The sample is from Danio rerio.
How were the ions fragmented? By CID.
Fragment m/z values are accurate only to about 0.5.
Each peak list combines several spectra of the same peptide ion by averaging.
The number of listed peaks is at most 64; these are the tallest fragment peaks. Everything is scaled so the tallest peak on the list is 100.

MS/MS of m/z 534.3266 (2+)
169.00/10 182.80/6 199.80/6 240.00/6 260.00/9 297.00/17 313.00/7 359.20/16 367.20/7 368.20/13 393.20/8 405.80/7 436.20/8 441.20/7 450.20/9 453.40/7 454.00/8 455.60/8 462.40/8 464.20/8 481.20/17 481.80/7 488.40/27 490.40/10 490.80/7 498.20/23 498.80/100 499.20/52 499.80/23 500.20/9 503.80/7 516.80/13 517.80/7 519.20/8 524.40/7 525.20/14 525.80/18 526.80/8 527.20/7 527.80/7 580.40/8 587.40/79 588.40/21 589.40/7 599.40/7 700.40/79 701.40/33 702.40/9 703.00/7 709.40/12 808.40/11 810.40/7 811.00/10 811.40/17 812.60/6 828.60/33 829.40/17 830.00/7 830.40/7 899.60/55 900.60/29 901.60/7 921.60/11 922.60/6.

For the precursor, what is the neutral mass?
1066.639 Da, which is the difference m/z − 1.00728 multiplied by 2.

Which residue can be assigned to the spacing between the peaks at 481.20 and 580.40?
Measured gap 99.20 versus residue mass 99.07: a match to valine (V).

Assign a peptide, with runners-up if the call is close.
  APAQIVEVLK [99%]

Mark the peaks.
260.00: y2, 359.20: y3, 488.40: y4, 587.40: y5, 700.40: y6, 828.60: y7, 899.60: y8, 450.20: y8^2, 498.80: y9^2, 169.00: b2, 240.00: b3, 368.20: b4, 481.20: b5, 580.40: b6, 709.40: b7, 808.40: b8, 921.60: b9, 810.40: y7-H2O, 464.20: b5-NH3, 525.20: precursor-H2O^2, 588.40: y5 isotope, 701.40: y6 isotope, 829.40: y7 isotope, 900.60: y8 isotope, 922.60: b9 isotope

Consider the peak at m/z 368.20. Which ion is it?
The identity of the m/z 368.20 peak is b4: the first 4 residues (APAQ), charge 1+.

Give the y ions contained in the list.
y2, y3, y4, y5, y6, y7, y8 and y9.